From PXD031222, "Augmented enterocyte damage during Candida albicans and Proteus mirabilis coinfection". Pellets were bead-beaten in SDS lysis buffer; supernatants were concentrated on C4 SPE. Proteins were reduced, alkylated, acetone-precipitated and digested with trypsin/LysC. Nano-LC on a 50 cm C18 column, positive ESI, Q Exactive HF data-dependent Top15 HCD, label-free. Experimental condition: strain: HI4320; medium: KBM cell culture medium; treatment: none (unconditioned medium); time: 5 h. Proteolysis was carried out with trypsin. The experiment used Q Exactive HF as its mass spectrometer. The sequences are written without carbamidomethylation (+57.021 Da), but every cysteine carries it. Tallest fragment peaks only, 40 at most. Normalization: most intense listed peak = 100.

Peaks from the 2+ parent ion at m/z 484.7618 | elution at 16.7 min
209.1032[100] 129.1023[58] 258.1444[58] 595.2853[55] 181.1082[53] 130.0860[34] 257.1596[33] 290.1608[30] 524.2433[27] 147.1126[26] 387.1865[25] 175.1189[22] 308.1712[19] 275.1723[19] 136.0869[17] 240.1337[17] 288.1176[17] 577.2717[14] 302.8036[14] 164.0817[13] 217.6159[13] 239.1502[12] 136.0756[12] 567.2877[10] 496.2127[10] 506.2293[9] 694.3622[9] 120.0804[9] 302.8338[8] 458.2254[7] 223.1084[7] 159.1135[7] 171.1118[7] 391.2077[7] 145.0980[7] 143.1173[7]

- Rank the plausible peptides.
  HAVTDAVQK (high)

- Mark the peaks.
  b(2) (209.1032), y(1)-H2O (129.1023), y(2)-NH3 (258.1444), b(6) (595.2853), a(2) (181.1082), y(1)-NH3 (130.0860), y(2)-H2O (257.1596), b(3)-H2O (290.1608), b(5) (524.2433), y(1) (147.1126), int(AVTD) (387.1865), b(3) (308.1712), y(2) (275.1723), int(TDA) (288.1176), b(6)-H2O (577.2717), a(6) (567.2877), b(5)-H2O (506.2293), b(7) (694.3622), int(AV) (171.1118), b(4)-H2O (391.2077), int(AV-CO) (143.1173)

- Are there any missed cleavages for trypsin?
  No missed sites.